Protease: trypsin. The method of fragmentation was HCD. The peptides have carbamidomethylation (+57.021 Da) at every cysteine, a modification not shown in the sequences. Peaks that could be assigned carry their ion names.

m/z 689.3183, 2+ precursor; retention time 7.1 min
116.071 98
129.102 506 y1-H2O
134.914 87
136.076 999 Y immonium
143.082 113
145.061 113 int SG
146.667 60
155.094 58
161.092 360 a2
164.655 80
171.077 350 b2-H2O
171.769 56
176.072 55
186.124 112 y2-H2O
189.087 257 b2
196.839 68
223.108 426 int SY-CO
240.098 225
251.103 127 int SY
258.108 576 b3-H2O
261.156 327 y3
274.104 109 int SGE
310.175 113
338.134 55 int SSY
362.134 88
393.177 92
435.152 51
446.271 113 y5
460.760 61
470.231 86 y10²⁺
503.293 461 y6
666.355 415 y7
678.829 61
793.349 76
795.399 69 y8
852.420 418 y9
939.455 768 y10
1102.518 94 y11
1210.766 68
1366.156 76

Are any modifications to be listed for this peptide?
No modification to report.

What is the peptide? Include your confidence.
TSSYSGEYGGKGGK
Confidence in the match: very high
Also possible: none

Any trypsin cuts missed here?
1 in total, after K11.

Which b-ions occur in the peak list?
b2.

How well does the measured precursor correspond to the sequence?
Computed m/z 689.3177, giving +0.9 ppm error.